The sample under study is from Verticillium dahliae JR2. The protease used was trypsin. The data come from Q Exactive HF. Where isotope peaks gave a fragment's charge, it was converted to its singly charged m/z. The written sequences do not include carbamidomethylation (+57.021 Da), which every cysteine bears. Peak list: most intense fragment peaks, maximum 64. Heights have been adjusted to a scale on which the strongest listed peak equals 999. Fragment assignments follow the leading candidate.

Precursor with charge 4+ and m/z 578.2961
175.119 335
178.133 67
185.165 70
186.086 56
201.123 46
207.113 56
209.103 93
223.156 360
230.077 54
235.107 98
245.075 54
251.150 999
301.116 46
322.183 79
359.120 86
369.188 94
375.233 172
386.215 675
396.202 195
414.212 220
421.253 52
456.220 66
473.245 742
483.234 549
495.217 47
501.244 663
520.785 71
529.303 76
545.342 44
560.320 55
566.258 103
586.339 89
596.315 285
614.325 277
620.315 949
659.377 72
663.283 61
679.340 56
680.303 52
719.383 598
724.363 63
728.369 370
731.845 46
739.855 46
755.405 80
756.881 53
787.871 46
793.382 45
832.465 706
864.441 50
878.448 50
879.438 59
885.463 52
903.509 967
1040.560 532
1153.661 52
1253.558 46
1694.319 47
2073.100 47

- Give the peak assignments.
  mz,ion
175.119,y1 +R
386.215,y3 +PN
473.245,y4 +S
620.315,y5 +F
719.383,y6 +V
832.465,y7 +L
903.509,y8 +A
1040.560,y9 +H
520.785,y9++
1153.661,y10 +I
251.150,b2 +HL
414.212,b3 +Y
501.244,b4 +S
614.325,b5 +L
728.369,b6 +N
739.855,b13++
369.188,y3-NH3
456.220,y4-NH3
396.202,b3-H2O
483.234,b4-H2O
596.315,b5-H2O
223.156,a2
586.339,a5
186.086,internal NA
201.123,internal SL
207.113,internal FS-CO
209.103,internal HA
230.077,internal ND
235.107,internal FS
245.075,internal DE
301.116,internal AND
359.120,internal NDE
421.253,internal HALV
495.217,internal DEIH

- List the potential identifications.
  HLYSLNANDEIHALVFSPNR
Chance of being right: 99%

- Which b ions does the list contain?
  b2, b3, b4, b5, b6 and b13.